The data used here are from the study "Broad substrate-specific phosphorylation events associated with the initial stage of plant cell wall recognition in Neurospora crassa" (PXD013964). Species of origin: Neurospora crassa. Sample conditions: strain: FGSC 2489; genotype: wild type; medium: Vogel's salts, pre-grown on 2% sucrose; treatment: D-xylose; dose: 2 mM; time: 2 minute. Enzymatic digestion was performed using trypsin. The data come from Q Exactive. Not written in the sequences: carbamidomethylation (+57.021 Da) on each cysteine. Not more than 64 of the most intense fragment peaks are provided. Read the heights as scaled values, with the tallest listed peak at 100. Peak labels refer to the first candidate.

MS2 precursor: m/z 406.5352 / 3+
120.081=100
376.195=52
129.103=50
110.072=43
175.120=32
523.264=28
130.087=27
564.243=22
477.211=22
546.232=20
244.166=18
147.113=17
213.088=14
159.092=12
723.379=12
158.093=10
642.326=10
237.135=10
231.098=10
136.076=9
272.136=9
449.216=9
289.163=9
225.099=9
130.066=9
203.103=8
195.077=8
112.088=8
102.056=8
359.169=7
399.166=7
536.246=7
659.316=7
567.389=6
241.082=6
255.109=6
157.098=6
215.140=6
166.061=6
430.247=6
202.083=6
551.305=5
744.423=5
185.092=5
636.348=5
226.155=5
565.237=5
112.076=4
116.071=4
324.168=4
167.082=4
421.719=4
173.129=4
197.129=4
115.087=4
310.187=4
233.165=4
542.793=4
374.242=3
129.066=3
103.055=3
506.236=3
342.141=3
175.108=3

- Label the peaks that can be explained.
  102.056,a1
110.072,immonium H
112.088,immonium R-NH3
120.081,immonium F
158.093,y1-NH3
175.120,y1
202.083,SN internal
225.099,HS internal
231.098,a2
237.135,VH internal
241.082,b2-H2O
272.136,y2-NH3
289.163,y2
324.168,VHS internal
359.169,y3-NH3
376.195,y3
421.719,y7-H2O^2
477.211,b4-H2O
506.236,y4-NH3
523.264,y4
564.243,b5-H2O
636.348,y5
723.379,y6

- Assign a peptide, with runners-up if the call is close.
  EEVHSLFSNR
P(correct): 0.99

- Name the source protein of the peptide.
  F-box domain-containing protein (NCU07746, Q7S1T2), residues 121 to 130.

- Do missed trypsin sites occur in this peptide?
  None.